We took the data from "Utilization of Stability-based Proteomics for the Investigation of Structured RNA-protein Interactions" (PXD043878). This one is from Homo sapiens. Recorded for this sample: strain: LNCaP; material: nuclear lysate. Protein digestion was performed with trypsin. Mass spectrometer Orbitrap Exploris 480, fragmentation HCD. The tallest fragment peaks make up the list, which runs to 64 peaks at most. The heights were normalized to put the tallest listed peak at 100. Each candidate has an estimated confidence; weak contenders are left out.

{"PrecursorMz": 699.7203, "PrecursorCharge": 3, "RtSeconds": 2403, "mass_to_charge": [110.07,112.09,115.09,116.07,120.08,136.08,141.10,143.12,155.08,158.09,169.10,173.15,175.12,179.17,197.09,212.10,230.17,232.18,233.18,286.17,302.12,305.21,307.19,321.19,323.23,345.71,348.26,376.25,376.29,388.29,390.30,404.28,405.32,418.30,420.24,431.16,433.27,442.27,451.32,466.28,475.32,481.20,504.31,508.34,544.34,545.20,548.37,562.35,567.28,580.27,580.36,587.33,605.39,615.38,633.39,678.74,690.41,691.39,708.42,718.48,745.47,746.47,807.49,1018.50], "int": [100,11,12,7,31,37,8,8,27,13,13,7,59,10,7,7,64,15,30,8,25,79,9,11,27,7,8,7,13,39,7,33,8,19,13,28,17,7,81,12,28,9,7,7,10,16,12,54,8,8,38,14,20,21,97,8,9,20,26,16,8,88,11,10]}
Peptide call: [TMTpro]-VASALPGM[Oxidation]ENVQEK[TMTpro]
Certainty: 0.99
Next best: nothing close
Elemental formula: C78[13C]14H155N19[15N]4O29S
Mass error: -2.0 ppm
Matched intensity: 49%
Protein match: Ras-related protein Rab-6B (RAB6B, Q9NRW1)
Precursor neutral mass: 2096.139 Da
Order not shown by the fragments: P6-N10
Annotation: int(PGM[Oxidation]) (302.12); whole tag (305.21); y3-H2O++ (345.71); a1+ (376.29); b1+ (404.28); int(PGM[Oxidation]E) (431.16); y1+ (451.32); b2+ (475.32); b3-H2O+ (544.34); int(PGM[Oxidation]EN) (545.20); b3+ (562.35); y2+ (580.36); a4+ (605.39); b4-H2O+ (615.38); b4+ (633.39); y3-H2O+ (690.41); y3-NH3+ (691.39); y3+ (708.42); a5+ (718.48); b5+ (746.47); y4+ (807.49)